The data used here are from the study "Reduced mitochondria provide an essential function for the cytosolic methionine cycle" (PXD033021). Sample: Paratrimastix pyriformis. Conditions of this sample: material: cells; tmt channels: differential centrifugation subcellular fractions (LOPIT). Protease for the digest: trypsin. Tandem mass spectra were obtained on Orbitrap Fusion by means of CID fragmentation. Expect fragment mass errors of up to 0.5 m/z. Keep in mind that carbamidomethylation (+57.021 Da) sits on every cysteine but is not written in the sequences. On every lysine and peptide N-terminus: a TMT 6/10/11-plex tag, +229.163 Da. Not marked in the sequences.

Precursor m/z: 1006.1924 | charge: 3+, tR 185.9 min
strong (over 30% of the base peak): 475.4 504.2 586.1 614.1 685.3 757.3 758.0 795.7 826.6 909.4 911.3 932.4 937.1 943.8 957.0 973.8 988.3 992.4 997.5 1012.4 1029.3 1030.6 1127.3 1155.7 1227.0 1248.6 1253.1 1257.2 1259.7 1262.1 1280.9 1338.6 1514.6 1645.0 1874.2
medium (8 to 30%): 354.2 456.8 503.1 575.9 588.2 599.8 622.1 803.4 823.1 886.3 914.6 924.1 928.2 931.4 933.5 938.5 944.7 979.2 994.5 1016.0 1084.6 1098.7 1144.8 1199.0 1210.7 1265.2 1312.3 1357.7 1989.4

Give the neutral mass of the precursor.
3015.555 Da, i.e. (m/z − 1.00728) × 3.

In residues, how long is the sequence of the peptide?
It contains 22 residues.

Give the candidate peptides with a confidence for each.
QLELIWDVTDAMLDDPEDLAQK
P(correct): 0.99

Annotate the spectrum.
[(504.2, "y2"), (803.4, "y5"), (932.4, "y6"), (1029.3, "y7"), (1144.8, "y8"), (1259.7, "y9"), (826.6, "b5"), (1012.4, "b6"), (757.3, "b11(2+)"), (823.1, "b12(2+)"), (937.1, "b14(2+)"), (1257.2, "b20(2+)"), (928.2, "b14-18(2+)"), (1098.7, "b17-18(2+)"), (1312.3, "b21-18(2+)"), (994.5, "b15(2+) or b6-18"), (933.5, "y6 13C")]

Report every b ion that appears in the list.
b5, b6, b11, b12, b14 and b20.

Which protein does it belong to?
DNA alkylation repair enzyme superfamily (PAPYR_13463, A0ABQ8U3Q4), residues 181 to 202.

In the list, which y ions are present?
y2, y5, y6, y7, y8 and y9.